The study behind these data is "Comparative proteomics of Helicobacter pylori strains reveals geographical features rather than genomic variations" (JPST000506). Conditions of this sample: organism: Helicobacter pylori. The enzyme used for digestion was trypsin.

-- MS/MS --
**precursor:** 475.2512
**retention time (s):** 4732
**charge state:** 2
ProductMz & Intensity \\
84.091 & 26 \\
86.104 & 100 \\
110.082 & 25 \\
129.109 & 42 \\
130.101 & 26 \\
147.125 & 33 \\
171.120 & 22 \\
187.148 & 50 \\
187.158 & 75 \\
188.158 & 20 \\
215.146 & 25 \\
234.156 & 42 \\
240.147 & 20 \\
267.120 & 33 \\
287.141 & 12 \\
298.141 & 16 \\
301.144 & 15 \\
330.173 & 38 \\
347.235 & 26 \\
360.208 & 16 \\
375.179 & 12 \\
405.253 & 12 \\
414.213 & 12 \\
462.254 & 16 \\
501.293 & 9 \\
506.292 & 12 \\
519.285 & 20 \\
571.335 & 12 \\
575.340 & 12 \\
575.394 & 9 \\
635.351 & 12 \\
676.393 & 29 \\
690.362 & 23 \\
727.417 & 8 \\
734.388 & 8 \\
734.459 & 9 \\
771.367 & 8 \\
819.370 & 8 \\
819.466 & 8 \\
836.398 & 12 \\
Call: LC[Carbamidomethyl]TLDLSK 0.90
Elemental formula: C40H72N10O14S | Theoretical neutral mass: 948.4950 Da | Mass error: -7.5 ppm | Intensity explained: 9% | Backbone bonds with an ion: 4 of 7 | Measured neutral mass: 948.488 Da
Annotation:
| m/z | ion |
|---|---|
| 347.235 | y3 |
| 462.254 | y4 |
| 575.340 | y5 |
| 676.393 | y6 |